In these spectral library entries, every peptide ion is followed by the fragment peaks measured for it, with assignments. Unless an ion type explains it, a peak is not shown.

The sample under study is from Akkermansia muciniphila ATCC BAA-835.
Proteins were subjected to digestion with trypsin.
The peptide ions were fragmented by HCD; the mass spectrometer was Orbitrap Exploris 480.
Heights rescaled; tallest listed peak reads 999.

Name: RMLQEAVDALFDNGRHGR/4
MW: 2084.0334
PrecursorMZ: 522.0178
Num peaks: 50
101.071 23 imm Q
102.055 67 imm E
120.081 30 imm F
159.077 27 int DA-CO
175.118 32 y1+
187.071 24 int DA
215.103 38 int VD
232.140 16 y2+
258.109 16 int QE
265.150 45 b4++
286.139 25 int AVD
288.149 29 b2+
300.156 16 int EAV
329.671 90 b5++
340.174 24 y6-NH3++
348.686 242 y6++
365.189 57 b6++
369.199 37 y3+
373.238 16 a3+
401.233 139 b3+
406.199 53 y7++
471.222 38 y8-NH3++
479.733 333 y8++
501.297 13 a4+
527.273 12 y9-H2O++
527.762 32 y9-NH3++
529.292 166 b4+
536.275 251 y9++
562.793 17 y10-H2O++
563.281 35 y10-NH3++
571.794 475 y10++
620.305 59 y11-H2O++
620.797 97 y11-NH3++
629.308 999 y11++
641.308 12 b5-NH3+
658.334 459 b5+
669.838 34 y12-H2O++
670.334 39 y12-NH3++
678.842 389 y12++
701.376 62 a6+
705.851 16 y13-NH3++
714.358 94 y13++
729.371 382 b6+
778.881 55 y14++
794.369 30 y7-NH3+
800.448 23 a7+
828.447 30 b7+
941.436 29 y8-NH3+
943.464 50 b8+
1014.494 31 b9+
P(correct): 99%

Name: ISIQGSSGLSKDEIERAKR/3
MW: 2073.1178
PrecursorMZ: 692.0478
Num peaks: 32
101.071 48 imm Q
173.128 155 a2+
175.119 102 y1+
183.112 17 b2-H2O+
186.088 17 int QG
201.123 181 b2+
242.150 80 int IQ
296.197 123 b3-H2O+
314.209 19 b3+
329.182 38 int SIQ
442.265 30 b4+
451.265 40 y7++
530.354 14 y4+
587.647 90 y16+++
616.341 37 y10++
625.340 121 y17+++
654.352 104 y18+++
686.047 31 prec-H2O+++
701.395 75 y12++
744.910 113 y13++
788.426 158 y14++
807.934 45 y15-H2O++
808.431 71 y15-NH3++
816.937 999 y15++
871.966 69 y16-H2O++
872.456 270 y16-NH3++
880.968 582 y16++
901.519 34 y7+
928.510 18 y17-H2O++
937.509 191 y17++
972.517 54 y18-NH3++
981.026 220 y18++
P(correct): 99%

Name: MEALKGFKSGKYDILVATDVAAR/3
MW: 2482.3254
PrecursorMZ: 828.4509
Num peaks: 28
175.119 85 y1+
233.096 94 a2+
242.187 57 int LK
261.091 215 b2+
332.127 541 b3+
416.262 191 y4+
445.212 143 b4+
531.290 109 y5+
589.326 166 b11++
632.336 352 y6+
661.849 60 b12-H2O++
670.857 109 b12++
703.373 902 y7+
728.369 306 b13++
777.398 91 b7+
784.913 472 b14++
802.442 999 y8+
841.453 589 b15++
890.991 318 b16++
905.494 63 b8+
915.527 579 y9+
926.508 119 b17++
956.022 297 y18++
1020.070 243 y19++
1028.606 248 y10+
1112.129 76 y21++
1143.635 174 y11+
1306.698 156 y12+
P(correct): 99%